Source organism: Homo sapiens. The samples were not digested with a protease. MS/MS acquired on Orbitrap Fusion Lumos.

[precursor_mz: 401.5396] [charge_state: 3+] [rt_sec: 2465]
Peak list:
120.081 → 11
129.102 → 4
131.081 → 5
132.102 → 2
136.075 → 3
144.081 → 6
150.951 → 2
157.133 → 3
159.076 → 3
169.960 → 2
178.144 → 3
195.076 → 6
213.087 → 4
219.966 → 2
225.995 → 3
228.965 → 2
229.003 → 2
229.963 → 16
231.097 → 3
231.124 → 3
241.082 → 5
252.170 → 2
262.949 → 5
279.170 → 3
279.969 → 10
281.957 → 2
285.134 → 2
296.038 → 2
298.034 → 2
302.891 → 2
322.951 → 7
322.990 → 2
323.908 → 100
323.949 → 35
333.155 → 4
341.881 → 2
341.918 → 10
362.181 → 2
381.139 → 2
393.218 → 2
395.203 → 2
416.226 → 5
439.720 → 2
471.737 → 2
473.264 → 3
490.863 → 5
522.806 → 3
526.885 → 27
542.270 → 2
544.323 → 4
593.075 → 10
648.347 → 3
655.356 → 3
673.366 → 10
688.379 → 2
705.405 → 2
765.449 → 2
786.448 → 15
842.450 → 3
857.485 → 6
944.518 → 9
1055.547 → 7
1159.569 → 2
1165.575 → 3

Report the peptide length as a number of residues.
Length: 10 residues.

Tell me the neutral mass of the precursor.
It comes to 1201.597 Da, via (m/z − 1.00728) × 3.

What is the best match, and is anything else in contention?
EESAIEKHFL
P(correct): 0.99

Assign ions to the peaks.
120.081 -> immonium F, 132.102 -> y1, 231.097 -> a2, 241.082 -> b2-H2O, 279.170 -> y2, 416.226 -> y3, 544.323 -> y4, 655.356 -> y5-H2O, 673.366 -> y5, 786.448 -> y6, 857.485 -> y7, 944.518 -> y8, 1055.547 -> y9-H2O

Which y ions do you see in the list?
y1, y2, y3, y4, y5, y6, y7 and y8.

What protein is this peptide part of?
RNA-binding protein 34 (RBM34, P42696), residues 299 to 308.